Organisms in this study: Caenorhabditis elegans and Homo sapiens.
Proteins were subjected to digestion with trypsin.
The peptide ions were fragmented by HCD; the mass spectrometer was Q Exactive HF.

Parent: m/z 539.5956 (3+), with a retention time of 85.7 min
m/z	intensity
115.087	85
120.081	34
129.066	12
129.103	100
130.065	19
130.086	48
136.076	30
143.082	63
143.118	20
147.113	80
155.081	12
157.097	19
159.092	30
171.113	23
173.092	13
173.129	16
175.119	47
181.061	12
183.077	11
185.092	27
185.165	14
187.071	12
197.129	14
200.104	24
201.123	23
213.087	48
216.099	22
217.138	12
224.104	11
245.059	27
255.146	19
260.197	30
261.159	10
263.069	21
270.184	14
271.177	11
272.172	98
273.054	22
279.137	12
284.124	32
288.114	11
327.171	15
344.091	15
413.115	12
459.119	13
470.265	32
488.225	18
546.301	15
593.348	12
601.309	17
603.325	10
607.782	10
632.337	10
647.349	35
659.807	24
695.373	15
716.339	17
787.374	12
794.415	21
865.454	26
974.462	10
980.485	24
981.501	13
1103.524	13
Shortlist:
- AAGVSQEEHDFWIK	99%
Modified residues: none
Chemical formula: C73H105N19O23
Monoisotopic mass: 1615.7631 Da
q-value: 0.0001
Species: Caenorhabditis elegans
Assignments: y(1) 147.113, y(2) 260.197, y(4) 593.348, y(8) 1103.524, y(10)^2+ 659.807, b(2) 143.082, b(3) 200.104, y(1)-H2O 129.103, y(1)-NH3 130.086, y(9)-NH3^2+ 607.782, a(2) 115.087, imm F 120.081, imm W 159.092